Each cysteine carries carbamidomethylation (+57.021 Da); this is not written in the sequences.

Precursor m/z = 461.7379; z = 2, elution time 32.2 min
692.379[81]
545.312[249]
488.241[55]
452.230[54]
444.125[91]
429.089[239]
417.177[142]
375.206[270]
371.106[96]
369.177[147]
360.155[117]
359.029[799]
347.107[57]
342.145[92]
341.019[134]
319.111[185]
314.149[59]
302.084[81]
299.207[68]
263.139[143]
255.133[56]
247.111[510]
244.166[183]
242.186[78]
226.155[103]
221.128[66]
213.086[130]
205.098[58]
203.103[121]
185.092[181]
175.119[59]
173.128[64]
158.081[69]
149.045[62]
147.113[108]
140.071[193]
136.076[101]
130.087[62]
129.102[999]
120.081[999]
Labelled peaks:
| m/z | ion |
|---|---|
| 120.081 | immonium F |
| 247.111 | y2 |
| 375.206 | y3 |
| 545.312 | y5 |
| 417.177 | b4-H2O |
| 213.086 | b2-H2O |
| 203.103 | a2 |
| 360.155 | b3-H2O |
| 692.379 | y6 |
| 299.207 | int(GLK) |
Proposed sequence: ETFGLKPM 99%
PTMs: none
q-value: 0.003
Source protein: Threonine--tRNA ligase, cytoplasmic (THS1, P04801)
Residues: 411-418
Observed mass: 921.461 Da
Stretches of unproven order: E1-T2, G4-L5, P7-M8

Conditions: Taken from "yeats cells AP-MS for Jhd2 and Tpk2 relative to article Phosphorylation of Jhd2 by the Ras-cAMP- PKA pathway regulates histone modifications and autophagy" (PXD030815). Species: Saccharomyces cerevisiae. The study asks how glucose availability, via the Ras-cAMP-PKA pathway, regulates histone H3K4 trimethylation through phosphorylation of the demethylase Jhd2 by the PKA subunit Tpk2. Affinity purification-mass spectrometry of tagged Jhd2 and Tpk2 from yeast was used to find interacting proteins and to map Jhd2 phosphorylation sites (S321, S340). Recorded for this sample: material: affinity-purified protein complexes from cell lysate; medium: YPD rich medium; time: grown to OD600 1.0; extract: anti-FLAG or IgG bead affinity purification, on-bead trypsin digest. Proteins were proteolysed with trypsin. The instrument in this experiment was Q Exactive HF; ions were fragmented by HCD.